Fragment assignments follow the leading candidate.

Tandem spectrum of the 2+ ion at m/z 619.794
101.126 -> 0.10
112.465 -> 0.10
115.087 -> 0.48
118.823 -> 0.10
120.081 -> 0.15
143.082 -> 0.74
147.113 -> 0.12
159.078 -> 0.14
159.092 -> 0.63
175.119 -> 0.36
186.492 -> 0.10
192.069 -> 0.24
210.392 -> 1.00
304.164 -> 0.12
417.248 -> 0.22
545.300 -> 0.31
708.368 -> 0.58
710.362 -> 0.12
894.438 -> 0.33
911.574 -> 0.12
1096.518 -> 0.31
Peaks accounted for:
| m/z | ion |
|---|---|
| 175.119 | y1+ |
| 304.164 | y2+ |
| 417.248 | y3+ |
| 545.300 | y4+ |
| 708.368 | y5+ |
| 894.438 | y6+ |
| 1096.518 | y8+ |
| 143.082 | b2+ |
| 115.087 | a2+ |
| 159.078 | internal-AS |
| 159.092 | Imm-W |
Best hit: AASDWYQIER, probability 99%
Modified residues: none; Theoretical neutral mass: 1237.5728 Da; Share of listed intensity explained: 66%; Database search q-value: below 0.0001; Observed mass: 1237.573 Da; Residues whose order the peaks leave open: S3-D4

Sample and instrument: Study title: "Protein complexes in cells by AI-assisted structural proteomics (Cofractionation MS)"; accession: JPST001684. Species of origin: Bacillus subtilis subsp. subtilis str. 168. Sample conditions: strain: 168. Protease: trypsin. What were the spectra measured on? Q Exactive.